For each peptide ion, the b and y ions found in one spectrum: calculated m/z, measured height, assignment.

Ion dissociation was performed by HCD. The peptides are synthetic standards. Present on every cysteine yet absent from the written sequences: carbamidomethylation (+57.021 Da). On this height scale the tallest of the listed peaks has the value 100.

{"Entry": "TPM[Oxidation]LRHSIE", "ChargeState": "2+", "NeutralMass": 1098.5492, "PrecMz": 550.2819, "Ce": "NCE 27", "peak_list": [[148.060, 42, "y1"], [199.108, 9, "b2"], [261.145, 15, "y2"], [348.177, 11, "y3"], [376.697, 9, "b6++"], [420.213, 55, "b7++"], [451.232, 23, "y7++"], [476.755, 89, "b8++"], [485.235, 6, "y4"], [499.758, 100, "y8++"], [615.328, 7, "b5"], [641.337, 12, "y5"], [752.387, 37, "b6"], [754.421, 13, "y6"], [839.419, 13, "b7"], [901.456, 17, "y7"]]}

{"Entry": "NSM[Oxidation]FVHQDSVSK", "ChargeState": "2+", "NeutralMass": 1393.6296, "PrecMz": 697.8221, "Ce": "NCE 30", "peak_list": [[147.113, 30, "y1"], [202.082, 15, "b2"], [234.145, 77, "y2"], [333.213, 4, "y3"], [349.118, 28, "b3"], [400.698, 4, "y7++"], [420.245, 32, "y4"], [496.186, 21, "b4"], [523.767, 4, "y9++"], [531.719, 4, "b9++"], [535.272, 19, "y5"], [595.254, 6, "b5"], [597.285, 36, "y10++"], [640.801, 38, "y11++"], [663.331, 30, "y6"], [732.313, 15, "b6"], [800.390, 100, "y7"], [899.458, 34, "y8"], [975.399, 15, "b8"], [1046.526, 47, "y9"], [1062.431, 6, "b9"], [1161.499, 13, "b10"], [1193.562, 6, "y10"], [1248.531, 4, "b11"]]}

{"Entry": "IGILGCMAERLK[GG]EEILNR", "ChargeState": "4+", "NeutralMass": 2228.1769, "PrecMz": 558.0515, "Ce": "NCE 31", "peak_list": [[171.113, 21, "b2"], [175.119, 3, "y1"], [258.169, 2, "y4++"], [284.197, 23, "b3"], [289.162, 5, "y2"], [397.281, 3, "b4"], [402.246, 20, "y3"], [454.302, 2, "b5"], [508.280, 3, "y7++"], [515.330, 11, "y4"], [564.822, 2, "y8++"], [592.635, 18, "y13+++"], [611.642, 18, "y14+++"], [614.333, 4, "b6"], [642.873, 10, "y9++"], [644.373, 12, "y5"], [649.336, 30, "y15+++"], [687.031, 5, "y16+++"], [706.038, 10, "y17+++"], [707.394, 29, "y10++"], [742.913, 64, "y11++"], [745.374, 2, "b7"], [773.415, 16, "y6"], [808.433, 66, "y12++"], [888.448, 20, "y13++"], [916.959, 100, "y14++"], [973.501, 32, "y15++"], [1015.553, 2, "y7"]]}

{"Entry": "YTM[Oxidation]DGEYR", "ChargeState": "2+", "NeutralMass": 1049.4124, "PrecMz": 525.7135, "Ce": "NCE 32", "peak_list": [[175.119, 12, "y1"], [265.118, 21, "b2"], [338.182, 42, "y2"], [393.658, 13, "y6++"], [444.182, 27, "y7++"], [467.225, 5, "y3"], [524.246, 62, "y4"], [639.273, 100, "y5"], [786.309, 83, "y6"], [887.356, 44, "y7"]]}